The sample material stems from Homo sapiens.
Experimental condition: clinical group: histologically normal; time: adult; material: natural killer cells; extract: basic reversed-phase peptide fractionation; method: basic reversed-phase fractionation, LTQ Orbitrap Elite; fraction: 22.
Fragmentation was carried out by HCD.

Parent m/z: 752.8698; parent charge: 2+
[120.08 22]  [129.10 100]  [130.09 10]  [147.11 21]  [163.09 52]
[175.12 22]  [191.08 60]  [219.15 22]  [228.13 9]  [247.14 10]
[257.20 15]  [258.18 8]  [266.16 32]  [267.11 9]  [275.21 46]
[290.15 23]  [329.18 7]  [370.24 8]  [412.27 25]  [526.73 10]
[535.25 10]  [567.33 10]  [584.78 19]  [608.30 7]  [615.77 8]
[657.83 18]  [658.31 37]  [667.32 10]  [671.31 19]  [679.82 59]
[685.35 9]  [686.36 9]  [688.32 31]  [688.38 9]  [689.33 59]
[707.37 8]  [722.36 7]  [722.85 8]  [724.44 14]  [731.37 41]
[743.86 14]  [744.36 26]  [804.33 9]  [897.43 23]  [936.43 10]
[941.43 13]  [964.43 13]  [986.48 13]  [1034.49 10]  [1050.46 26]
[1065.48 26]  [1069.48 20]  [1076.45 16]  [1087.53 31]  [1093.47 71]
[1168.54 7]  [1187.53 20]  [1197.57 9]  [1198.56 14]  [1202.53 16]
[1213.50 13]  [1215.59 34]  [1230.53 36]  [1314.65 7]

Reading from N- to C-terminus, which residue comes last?
Lysine, symbol K.

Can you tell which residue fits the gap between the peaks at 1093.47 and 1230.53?
Delta = 137.06; match: histidine (H) (residue mass 137.06).

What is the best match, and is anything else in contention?
[+43.0058]-FVQTC[+57.0215]REEHKK [almost certain]

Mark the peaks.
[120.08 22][imm(F)]  [129.10 100][y1-H2O]  [130.09 10][y1-NH3]  [147.11 21][y1]  [163.09 52][a1]
[175.12 22][unknown]  [191.08 60][b1]  [219.15 22][unknown]  [228.13 9][internal-VQ]  [247.14 10][unknown]
[257.20 15][y2-H2O]  [258.18 8][y2-NH3]  [266.16 32][internal-HK]  [267.11 9][internal-EH]  [275.21 46][y2]
[290.15 23][b2]  [329.18 7][internal-VQT]  [370.24 8][unknown]  [412.27 25][y3]  [526.73 10][unknown]
[535.25 10][unknown]  [567.33 10][unknown]  [584.78 19][unknown]  [608.30 7][y9^2]  [615.77 8][b9^2]
[657.83 18][y10^2]  [658.31 37][unknown]  [667.32 10][unknown]  [671.31 19][b10-NH3^2]  [679.82 59][b10^2]
[685.35 9][unknown]  [686.36 9][unknown]  [688.32 31][unknown]  [688.38 9][unknown]  [689.33 59][unknown]
[707.37 8][unknown]  [722.36 7][unknown]  [722.85 8][unknown]  [724.44 14][unknown]  [731.37 41][unknown]
[743.86 14][prec-H2O^2]  [744.36 26][prec-NH3^2]  [804.33 9][unknown]  [897.43 23][unknown]  [936.43 10][a7]
[941.43 13][unknown]  [964.43 13][b7]  [986.48 13][y7]  [1034.49 10][unknown]  [1050.46 26][unknown]
[1065.48 26][a8]  [1069.48 20][unknown]  [1076.45 16][b8-NH3]  [1087.53 31][y8]  [1093.47 71][b8]
[1168.54 7][unknown]  [1187.53 20][unknown]  [1197.57 9][y9-H2O]  [1198.56 14][y9-NH3]  [1202.53 16][a9]
[1213.50 13][b9-NH3]  [1215.59 34][y9]  [1230.53 36][b9]  [1314.65 7][y10]